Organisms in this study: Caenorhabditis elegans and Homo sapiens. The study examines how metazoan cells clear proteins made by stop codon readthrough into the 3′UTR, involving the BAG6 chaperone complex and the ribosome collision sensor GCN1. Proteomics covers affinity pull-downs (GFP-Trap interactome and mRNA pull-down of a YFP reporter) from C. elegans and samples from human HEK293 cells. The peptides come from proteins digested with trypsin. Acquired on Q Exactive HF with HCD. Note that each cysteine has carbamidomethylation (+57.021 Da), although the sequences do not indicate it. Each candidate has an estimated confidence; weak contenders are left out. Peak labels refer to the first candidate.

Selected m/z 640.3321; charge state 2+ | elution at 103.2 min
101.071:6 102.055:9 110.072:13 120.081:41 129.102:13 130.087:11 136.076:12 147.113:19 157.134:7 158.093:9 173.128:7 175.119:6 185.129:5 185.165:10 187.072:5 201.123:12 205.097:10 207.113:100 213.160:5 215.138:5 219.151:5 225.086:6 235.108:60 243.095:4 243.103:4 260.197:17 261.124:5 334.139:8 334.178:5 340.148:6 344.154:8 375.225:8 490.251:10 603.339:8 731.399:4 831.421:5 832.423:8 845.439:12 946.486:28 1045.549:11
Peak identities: 147.113: y1 +K | 260.197: y2 +L | 375.225: y3 +D | 490.251: y4 +D | 603.339: y5 +L | 731.399: y6 +Q | 845.439: y7 +N | 946.486: y8 +T | 1045.549: y9 +V | 235.108: b2 +SF | 334.178: b3 +V | 129.102: y1-H2O | 130.087: y1-NH3 | 207.113: a2 | 173.128: VT-CO internal | 201.123: VT internal | 101.071: immonium Q | 120.081: immonium F
Peptide call: SFVTNQLDDLK
ID confidence: firm
Precursor error: +3.2 ppm | Bonds covered: 9 of 10 | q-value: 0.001 | Protein: Signal transducing adapter molecule 1 (stam-1, O01498) | Observed mass: 1278.650 Da | Peptide ends: one end was not made by the enzyme | Stretches of unproven order: S1-F2